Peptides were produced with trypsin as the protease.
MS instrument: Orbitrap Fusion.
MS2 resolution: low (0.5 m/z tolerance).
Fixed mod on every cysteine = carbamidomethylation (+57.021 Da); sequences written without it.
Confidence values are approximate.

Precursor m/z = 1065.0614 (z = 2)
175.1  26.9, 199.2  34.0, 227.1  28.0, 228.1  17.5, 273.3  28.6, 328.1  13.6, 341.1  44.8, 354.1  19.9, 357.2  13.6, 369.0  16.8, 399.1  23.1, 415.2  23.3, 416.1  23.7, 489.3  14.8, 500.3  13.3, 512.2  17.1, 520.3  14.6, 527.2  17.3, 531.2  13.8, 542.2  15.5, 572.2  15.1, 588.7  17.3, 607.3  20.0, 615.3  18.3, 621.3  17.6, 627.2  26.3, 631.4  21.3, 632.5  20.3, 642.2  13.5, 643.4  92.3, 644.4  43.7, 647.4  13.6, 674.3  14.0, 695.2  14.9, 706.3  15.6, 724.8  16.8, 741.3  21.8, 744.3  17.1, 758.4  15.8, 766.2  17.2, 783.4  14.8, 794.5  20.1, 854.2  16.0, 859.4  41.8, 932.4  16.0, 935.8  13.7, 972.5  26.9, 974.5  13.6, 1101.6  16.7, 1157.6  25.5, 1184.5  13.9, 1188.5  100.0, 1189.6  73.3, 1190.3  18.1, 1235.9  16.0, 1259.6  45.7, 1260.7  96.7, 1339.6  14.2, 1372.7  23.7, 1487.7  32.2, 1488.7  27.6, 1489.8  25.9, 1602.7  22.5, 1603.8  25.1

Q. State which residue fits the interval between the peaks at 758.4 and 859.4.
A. A residue mass of 101.0, that of threonine (T), matches the observed gap of 101.0.

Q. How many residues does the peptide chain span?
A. Length: 18 residues.

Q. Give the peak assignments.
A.
175.1 → y1
643.4 → y5
758.4 → y6
859.4 → y7
972.5 → y8
1101.6 → y9
1188.5 → y10
1259.6 → y11
1372.7 → y12
1487.7 → y13
744.3 → y13^2+
1602.7 → y14
227.1 → b2
341.1 → b3
527.2 → b4
642.2 → b5
1157.6 → b10
512.2 → y4-H2O
741.3 → y6-NH3
199.2 → a2
644.4 → y5 isotope
1189.6 → y10 isotope
1488.7 → y13 isotope
1603.8 → y14 isotope

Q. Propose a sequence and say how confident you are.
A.
- LINWDDLASELTDIEIIR, very high

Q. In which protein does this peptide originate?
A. FAD linked oxidase-like (Tery_3682, Q10YD1), residues 8 to 25.

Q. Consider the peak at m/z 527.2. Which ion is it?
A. m/z 527.2 is due to b4, that is, the first 4 residues (LINW), charge 1+.

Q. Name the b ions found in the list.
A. b2, b3, b4, b5 and b10.

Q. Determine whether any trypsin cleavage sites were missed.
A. None present.